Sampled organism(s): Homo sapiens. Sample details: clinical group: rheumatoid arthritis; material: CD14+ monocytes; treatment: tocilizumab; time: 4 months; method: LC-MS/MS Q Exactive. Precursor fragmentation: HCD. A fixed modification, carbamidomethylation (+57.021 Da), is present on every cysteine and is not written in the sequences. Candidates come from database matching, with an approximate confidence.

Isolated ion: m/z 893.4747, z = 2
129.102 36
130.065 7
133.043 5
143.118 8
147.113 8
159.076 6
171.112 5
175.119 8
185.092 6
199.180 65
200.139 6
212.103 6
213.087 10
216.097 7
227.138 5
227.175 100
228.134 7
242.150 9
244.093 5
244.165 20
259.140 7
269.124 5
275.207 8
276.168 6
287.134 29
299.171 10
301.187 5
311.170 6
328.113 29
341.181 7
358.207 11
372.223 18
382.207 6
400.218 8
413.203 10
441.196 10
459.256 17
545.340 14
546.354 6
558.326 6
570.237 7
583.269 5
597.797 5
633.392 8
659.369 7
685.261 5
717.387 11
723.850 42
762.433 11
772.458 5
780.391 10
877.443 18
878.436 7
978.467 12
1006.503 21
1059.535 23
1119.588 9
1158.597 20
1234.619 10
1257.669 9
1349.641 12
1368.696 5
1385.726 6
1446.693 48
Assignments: 147.113 is y1 +K, 275.207 is y2 +K, 633.392 is y6, 762.433 is y7 +E, 1006.503 is y9 +ED, 1119.588 is y10 +I, 1234.619 is y11 +D, 1349.641 is y12 +D, 1446.693 is y13 +P, 723.850 is y13^2, 780.391 is y14^2 +L, 227.175 is b2 +IL, 129.102 is y1-H2O, 199.180 is a2, 143.118 is int GL-CO, 159.076 is int TG, 171.112 is int GL, 185.092 is int PD-CO, 213.087 is int PD, 328.113 is int PDD, 441.196 is int LPDD, 570.237 is int PDDIE
Peptide: ILLPDDIEDESTGLKK (secure)
Formula: C78H132N18O29
Intensity explained: 54%
Bonds covered: 10 of 15
From protein: Leukocyte elastase inhibitor (SERPINB1, P30740)
Residues: 230-245
Species: Homo sapiens